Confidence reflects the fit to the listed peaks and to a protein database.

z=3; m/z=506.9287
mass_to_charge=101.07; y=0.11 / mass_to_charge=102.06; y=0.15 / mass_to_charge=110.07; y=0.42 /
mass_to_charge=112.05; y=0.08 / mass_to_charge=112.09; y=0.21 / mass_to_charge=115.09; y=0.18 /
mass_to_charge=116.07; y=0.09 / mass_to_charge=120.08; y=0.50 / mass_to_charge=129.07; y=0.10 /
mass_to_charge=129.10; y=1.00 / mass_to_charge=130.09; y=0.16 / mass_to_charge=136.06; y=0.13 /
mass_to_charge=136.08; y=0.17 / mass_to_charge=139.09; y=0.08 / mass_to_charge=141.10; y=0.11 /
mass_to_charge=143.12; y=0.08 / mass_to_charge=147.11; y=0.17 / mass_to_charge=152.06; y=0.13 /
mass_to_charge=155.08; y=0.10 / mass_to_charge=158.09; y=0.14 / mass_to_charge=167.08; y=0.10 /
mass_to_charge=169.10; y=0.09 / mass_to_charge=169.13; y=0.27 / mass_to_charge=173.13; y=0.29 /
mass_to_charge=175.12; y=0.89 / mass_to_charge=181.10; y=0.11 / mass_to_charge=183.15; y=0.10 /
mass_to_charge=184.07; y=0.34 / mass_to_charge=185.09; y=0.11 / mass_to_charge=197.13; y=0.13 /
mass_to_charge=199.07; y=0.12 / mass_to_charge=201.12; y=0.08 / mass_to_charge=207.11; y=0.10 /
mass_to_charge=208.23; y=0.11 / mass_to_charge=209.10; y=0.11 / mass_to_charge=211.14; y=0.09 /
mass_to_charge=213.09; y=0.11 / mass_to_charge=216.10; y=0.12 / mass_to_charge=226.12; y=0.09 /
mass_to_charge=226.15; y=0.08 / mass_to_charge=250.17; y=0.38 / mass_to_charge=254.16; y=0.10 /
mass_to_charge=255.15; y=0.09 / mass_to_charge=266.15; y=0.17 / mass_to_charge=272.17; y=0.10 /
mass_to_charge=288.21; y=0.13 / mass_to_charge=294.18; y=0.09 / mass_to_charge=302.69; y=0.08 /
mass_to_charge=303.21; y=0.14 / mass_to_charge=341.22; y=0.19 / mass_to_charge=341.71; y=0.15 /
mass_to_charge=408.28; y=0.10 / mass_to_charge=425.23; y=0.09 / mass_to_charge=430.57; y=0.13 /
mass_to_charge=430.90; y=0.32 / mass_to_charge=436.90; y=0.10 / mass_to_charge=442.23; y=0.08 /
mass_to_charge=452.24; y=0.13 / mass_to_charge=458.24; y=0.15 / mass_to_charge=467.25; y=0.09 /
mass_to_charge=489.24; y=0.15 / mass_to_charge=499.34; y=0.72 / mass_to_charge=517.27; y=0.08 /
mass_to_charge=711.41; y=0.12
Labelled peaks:
y1 175.12
y2 303.21
y4 499.34
y4^2 250.17
y6 711.41
b2 216.10
y1-17 158.09
b2-17 199.07
R-17 immonium 112.09
First choice: TNS[+79.9663]PVKTPDPVKR
Confidence: 75%
Also possible: TNSPVKT[+79.9663]PDPVKR (confidence 15%)
Localization is not certain.
Protein: Telomere-associated protein Rif1 N-terminal domain-containing protein (NCU02789, Q7SD73); Observed mass: 1517.764 Da

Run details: The sample originates from Neurospora crassa. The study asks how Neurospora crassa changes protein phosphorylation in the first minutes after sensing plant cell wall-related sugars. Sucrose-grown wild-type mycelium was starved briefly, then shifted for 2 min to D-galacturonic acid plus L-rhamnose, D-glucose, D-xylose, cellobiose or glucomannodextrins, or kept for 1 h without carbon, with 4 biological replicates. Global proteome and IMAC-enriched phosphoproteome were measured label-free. Proteins were digested with trypsin. MS/MS acquired on Q Exactive.